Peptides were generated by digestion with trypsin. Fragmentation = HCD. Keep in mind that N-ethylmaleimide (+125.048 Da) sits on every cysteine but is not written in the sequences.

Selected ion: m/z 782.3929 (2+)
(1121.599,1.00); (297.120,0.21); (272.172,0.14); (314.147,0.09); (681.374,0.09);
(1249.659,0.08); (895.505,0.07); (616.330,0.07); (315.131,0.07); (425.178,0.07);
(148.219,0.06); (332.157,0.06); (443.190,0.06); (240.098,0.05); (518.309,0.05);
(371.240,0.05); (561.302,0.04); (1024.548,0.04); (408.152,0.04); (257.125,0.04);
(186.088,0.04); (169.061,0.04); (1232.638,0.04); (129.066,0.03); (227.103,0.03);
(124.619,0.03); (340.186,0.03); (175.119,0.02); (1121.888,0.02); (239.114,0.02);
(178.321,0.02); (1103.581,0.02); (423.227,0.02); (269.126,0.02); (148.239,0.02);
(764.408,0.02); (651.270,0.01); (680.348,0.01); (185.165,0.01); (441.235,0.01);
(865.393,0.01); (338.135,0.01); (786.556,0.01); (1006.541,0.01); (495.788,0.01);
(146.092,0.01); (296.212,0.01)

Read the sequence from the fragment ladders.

Since the precursor at m/z 782.3929 has charge 2+, its neutral mass is 1562.771 Da.

y ions, from the C-terminus, starting at water plus a proton (19.018):
y1 175.119: +156.101 = R
y2 272.172: +97.053 = P
y3 371.240: +99.068 = V
y4 518.309: +147.069 = F
y5 681.374: +163.065 = Y
y7 895.505: +214.131 = perhaps L/I + T (order unknown)
y8 1024.548: +129.043 = E
y9 1121.599: +97.051 = P
y10 1249.659: +128.060 = Q
How far from the last y ion to MH+? 314.12 = perhaps Q + W (order unknown)

b series, read from the N-terminus, starting from a proton (1.007):
b? 315.131: +314.124 = perhaps Q + W (order unknown)
b? 443.190: +128.059 = Q

That gives (314.124 Da)QPE(214.131 Da)YFVPR; these steps do not settle the rest.

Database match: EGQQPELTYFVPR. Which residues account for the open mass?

Gap 314.124 -> EGQ (314.123)
Gap 214.131 -> LT (214.132)
Whole peptide: calculated 1562.773 Da, measured 1562.771.

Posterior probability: 99%
Ions assigned: y1 = 175.12, y2 = 272.17, y3 = 371.24, y4 = 518.31, y5 = 681.37, y7 = 895.51, y8 = 1024.55, y9 = 1121.60, y9++ = 561.30, y10 = 1249.66, b3 = 315.13, b4 = 443.19, y6-H2O = 764.41, y8-H2O = 1006.54, y9-H2O = 1103.58, y10-NH3 = 1232.64, y10-H2O++ = 616.33, b2-H2O = 169.06, b3-H2O = 297.12, b4-H2O = 425.18, b6-H2O = 651.27, GQ internal = 186.09, PE internal = 227.10, QQ internal = 257.13, GQQ internal = 314.15, PEL internal = 340.19, PELT internal = 441.24